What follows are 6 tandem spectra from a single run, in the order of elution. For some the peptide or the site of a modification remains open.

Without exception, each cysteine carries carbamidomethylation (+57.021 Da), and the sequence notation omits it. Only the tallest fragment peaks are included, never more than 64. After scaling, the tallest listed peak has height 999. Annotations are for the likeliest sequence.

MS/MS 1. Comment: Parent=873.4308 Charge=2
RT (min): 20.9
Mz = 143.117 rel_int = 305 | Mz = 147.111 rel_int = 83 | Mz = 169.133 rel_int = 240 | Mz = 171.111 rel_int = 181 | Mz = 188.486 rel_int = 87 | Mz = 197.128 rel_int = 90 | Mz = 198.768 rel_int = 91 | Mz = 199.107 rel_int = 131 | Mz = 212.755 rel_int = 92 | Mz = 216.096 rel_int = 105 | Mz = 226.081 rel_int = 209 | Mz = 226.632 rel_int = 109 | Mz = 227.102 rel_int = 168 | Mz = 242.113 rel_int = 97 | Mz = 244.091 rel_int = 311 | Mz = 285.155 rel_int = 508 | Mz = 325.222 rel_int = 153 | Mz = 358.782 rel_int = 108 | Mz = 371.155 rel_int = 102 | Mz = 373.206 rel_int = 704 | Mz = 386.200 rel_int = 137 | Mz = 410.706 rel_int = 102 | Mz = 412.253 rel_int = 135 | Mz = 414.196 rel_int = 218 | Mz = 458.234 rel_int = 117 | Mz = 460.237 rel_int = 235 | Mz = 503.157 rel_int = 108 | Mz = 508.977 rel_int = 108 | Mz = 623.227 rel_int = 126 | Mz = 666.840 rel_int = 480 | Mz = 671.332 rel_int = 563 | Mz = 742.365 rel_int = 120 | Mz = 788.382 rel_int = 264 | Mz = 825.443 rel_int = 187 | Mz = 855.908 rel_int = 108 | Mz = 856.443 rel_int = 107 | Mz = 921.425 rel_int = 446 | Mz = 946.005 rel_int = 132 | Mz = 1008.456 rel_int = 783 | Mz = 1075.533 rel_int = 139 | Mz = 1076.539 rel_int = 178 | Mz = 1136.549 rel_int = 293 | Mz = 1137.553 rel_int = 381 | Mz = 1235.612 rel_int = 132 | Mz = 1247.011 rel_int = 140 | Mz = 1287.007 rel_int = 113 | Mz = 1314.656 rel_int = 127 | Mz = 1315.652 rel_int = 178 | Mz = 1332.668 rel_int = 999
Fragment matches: -
Possible peptides: no reliable match

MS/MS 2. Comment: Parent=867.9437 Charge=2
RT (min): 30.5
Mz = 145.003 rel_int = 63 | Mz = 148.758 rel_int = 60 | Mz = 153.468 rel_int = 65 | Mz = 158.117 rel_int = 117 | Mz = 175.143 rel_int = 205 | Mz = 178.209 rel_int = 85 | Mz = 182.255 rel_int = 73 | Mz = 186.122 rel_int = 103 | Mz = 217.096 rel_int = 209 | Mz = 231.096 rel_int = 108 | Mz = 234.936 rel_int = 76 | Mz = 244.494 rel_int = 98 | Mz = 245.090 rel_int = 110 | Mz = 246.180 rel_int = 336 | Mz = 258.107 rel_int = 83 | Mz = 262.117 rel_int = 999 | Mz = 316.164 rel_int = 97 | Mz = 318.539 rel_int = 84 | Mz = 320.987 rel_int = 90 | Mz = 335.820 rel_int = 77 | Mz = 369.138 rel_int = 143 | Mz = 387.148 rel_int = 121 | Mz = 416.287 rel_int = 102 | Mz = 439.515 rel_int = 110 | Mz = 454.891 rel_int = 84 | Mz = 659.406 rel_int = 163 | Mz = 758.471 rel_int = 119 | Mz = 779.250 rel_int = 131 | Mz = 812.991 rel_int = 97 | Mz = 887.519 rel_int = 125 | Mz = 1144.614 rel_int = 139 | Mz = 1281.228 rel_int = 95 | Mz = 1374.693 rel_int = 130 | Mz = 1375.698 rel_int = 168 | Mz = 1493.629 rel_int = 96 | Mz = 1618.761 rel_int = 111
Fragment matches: -
Possible peptides: unknown

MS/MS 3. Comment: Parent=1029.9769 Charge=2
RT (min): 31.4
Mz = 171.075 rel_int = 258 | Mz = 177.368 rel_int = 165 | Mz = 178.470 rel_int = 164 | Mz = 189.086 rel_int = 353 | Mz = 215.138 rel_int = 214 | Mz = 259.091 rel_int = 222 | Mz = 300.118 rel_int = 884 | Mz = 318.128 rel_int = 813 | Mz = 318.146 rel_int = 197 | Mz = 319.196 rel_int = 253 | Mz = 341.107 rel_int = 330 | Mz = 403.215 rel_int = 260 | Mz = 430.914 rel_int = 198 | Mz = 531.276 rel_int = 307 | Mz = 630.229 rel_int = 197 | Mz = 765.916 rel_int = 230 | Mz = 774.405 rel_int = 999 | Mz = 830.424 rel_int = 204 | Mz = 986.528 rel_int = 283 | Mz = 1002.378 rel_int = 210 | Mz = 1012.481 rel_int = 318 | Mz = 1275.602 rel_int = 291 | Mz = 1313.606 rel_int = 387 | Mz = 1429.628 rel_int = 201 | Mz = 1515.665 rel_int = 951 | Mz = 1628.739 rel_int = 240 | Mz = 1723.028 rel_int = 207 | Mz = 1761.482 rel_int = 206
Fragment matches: -
Possible peptides: no confident match

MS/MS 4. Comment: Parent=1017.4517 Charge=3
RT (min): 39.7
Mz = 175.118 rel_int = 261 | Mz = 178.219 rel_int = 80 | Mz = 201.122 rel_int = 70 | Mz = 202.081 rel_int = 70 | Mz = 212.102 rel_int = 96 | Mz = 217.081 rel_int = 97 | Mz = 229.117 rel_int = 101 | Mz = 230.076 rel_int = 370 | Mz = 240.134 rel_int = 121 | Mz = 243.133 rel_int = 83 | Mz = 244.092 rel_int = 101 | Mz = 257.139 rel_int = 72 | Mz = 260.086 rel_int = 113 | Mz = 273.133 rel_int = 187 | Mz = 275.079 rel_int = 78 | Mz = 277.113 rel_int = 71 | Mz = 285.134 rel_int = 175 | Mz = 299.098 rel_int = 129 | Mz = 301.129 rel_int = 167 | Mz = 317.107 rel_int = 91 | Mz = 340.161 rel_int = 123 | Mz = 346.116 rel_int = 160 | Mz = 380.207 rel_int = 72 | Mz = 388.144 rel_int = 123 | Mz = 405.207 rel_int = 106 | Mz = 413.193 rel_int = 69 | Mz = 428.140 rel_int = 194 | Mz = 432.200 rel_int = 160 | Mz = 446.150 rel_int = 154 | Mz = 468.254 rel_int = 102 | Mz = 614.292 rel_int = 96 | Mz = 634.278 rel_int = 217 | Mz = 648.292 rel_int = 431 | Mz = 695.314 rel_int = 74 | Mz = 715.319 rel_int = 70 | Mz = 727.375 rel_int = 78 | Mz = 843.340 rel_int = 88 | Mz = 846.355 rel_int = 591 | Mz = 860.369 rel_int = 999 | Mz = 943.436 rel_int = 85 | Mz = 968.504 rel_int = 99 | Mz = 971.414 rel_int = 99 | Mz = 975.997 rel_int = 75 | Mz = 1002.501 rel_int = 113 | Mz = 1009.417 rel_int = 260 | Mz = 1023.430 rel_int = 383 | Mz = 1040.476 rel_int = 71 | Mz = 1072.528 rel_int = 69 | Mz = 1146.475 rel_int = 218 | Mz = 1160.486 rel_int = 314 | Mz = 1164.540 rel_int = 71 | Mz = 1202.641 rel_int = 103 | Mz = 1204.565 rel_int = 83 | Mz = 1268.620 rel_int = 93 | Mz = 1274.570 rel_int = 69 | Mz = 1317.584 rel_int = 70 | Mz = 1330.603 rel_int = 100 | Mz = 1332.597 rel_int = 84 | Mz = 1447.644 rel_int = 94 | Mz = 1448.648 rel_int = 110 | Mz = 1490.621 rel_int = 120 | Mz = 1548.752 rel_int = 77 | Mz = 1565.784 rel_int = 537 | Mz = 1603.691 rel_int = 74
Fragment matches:
* 175.118 = y_1
* 405.207 = y_3
* 648.292 = y_5
* 860.369 = y_7
* 1023.430 = y_8
* 1160.486 = y_9
* 1330.603 = y_11
* 1490.621 = y_12
* 1603.691 = y_13
* 1040.476 = y_17^2
* 230.076 = b_2
* 317.107 = b_3
* 446.150 = b_4
* 971.414 = b_8
* 1332.597 = b_11
* 1447.644 = b_12
* 843.340 = y_7-17
* 299.098 = b_3-18
* 428.140 = b_4-18
* 715.319 = b_12-18^2
* 202.081 = a_2
* 201.122 = internal DL-28
* 217.081 = internal SE
* 229.117 = internal DL
* 243.133 = internal EL
* 244.092 = internal NE
* 257.139 = internal FH-28
* 273.133 = internal HY-28
* 285.134 = internal FH
* 301.129 = internal HY
* 413.193 = internal QFH
* 432.200 = internal FHF
* 1448.648 = b_12 13C
Possible peptides:
1) NDSELQFHFLTDLCGIHYPDNESE[Methyl]R: 0.80
2) NDSELQFHFLTDLCGIHYPDNE[Methyl]SER: 0.05
3) something else: 0.15
The fragments leave the site open.
Source protein: NADH-quinone oxidoreductase subunit C (nuoC, A5FKI8)

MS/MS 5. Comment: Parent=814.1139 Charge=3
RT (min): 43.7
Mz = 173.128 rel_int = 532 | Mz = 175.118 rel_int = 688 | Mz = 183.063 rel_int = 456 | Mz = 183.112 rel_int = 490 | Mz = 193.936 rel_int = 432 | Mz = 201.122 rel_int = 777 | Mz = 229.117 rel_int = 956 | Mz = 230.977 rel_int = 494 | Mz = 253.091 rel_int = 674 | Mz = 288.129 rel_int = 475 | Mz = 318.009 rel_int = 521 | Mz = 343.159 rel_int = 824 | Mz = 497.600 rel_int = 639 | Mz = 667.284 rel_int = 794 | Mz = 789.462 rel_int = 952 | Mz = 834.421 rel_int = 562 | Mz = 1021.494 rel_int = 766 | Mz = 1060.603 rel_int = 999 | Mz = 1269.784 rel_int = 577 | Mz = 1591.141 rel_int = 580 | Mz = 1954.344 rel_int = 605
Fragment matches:
* 175.118 = y_1
* 789.462 = y_6
* 1060.603 = y_9
* 229.117 = b_2
* 343.159 = b_3
* 201.122 = a_2
Possible peptides:
1) VENILGNIAVIEN[Deamidated]GTIPFEIKR: 0.55
2) VENILGN[Deamidated]IAVIENGTIPFEIKR: 0.05
3) something else: 0.40

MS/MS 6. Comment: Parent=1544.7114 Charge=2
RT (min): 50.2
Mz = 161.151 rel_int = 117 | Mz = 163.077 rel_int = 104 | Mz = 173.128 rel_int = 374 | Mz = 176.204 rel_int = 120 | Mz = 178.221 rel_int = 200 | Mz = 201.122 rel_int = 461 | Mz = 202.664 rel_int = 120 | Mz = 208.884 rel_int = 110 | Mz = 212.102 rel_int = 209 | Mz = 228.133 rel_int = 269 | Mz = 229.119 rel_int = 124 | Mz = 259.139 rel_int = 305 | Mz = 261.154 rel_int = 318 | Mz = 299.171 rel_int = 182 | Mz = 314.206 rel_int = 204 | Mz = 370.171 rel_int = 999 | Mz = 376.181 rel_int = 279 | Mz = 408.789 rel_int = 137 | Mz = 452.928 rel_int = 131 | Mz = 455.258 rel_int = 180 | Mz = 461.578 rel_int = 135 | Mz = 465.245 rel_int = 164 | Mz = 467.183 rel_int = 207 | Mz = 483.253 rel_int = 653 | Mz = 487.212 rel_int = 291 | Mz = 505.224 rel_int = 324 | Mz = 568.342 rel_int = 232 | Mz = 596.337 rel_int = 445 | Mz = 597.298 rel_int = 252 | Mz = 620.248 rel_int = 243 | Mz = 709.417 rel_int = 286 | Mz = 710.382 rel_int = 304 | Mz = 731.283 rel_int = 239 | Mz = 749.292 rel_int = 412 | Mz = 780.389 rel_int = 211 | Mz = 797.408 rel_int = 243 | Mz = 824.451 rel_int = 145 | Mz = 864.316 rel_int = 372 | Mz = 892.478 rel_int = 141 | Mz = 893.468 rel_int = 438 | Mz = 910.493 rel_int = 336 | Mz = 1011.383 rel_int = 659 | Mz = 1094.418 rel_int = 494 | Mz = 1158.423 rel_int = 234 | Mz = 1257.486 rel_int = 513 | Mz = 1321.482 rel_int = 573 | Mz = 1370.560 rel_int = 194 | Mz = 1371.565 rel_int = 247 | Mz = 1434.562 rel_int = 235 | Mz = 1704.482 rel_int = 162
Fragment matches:
* 261.154 = y_3
* 376.181 = y_4
* 505.224 = y_5
* 620.248 = y_6
* 749.292 = y_7
* 864.316 = y_8
* 1011.383 = y_9
* 1158.423 = y_10
* 1321.482 = y_11
* 1434.562 = y_12
* 201.122 = b_2
* 314.206 = b_3
* 797.408 = b_8
* 910.493 = b_9
* 487.212 = y_5-18
* 731.283 = y_7-18
* 1094.418 = y_10-64
* 1257.486 = y_11-64
* 1370.560 = y_12-64
* 780.389 = b_8-17
* 892.478 = b_9-18
* 893.468 = b_9-17
* 173.128 = a_2
* 212.102 = internal NP
* 228.133 = internal LN
* 229.119 = internal ID
* 299.171 = internal GQI
* 370.171 = internal PSGQ
* 483.253 = internal PSGQI
* 596.337 = internal PSGQIL
* 1371.565 = y_12-64 13C
Possible peptides:
1) SLLNPSGQILIDSSDIIYM[Oxidation]FDEDEDGGK picked at isotope +1: 0.99
Source protein: Methyltransferase type 11 (Fjoh_0485, A5FMP9)

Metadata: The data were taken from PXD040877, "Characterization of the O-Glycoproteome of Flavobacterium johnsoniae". Sample species: Flavobacterium johnsoniae UW101. Recorded for this sample: strain: UW101; material: soluble fraction; extract: SDS-PAGE gel bands, trypsin digest. Proteins were subjected to digestion with trypsin. MS/MS acquired on Orbitrap Fusion Lumos.